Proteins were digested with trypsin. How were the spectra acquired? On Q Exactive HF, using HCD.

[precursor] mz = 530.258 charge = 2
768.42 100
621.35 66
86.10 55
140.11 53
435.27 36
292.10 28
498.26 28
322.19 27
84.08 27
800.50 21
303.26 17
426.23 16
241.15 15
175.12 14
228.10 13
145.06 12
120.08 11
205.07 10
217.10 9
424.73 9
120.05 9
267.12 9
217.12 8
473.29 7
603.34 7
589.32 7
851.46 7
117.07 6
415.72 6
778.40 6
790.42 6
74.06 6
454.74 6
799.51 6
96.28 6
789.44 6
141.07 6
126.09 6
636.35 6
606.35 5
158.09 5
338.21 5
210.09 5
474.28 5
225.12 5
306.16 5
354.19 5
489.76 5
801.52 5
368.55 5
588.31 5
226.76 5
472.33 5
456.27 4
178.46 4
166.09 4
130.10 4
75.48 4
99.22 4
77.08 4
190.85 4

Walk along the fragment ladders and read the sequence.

With m/z 530.258 and charge 2+, the precursor has a neutral mass of 1058.501 Da.

y ladder, starting at 19.018 for water plus a proton, read from the C-terminus:
y1 166.09: +147.07 = F
y2 322.19: +156.10 = R
y3 435.27: +113.08 = L/I
y4 621.35: +186.08 = W
y5 768.42: +147.07 = F
Beyond the last y ion, up to the whole peptide (MH+): 291.09 = a gap, not read here

b series, reading in from the N-terminus, initial value a proton (1.007):
b2 145.06: +144.05 = a gap (could be G + S, in either order)
b3 292.10: +147.04 = M(+15.99)

These steps get as far as <144.05>M[Oxidation]FWLRF, leaving the gaps open. L is written for L/I.

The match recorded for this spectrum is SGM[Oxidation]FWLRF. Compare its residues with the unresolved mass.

SG accounts for the 144.05 gap (calc. 144.053).
Its calculated mass is 1058.501 Da, and the precursor gives 1058.501.

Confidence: 99%
Peak annotations: 86.10: immonium L/I, 117.07: a2, 120.08: immonium F, 145.06: b2, 166.09: y1, 205.07: internal GM[Oxidation], 228.10: b3-CH4SO, 292.10: b3, 322.19: y2, 435.27: y3, 456.27: internal WLR, 498.26: p-CH4SO 2+, 603.34: y4-H2O, 621.35: y4, 768.42: y5, 851.46: y6-CH4SO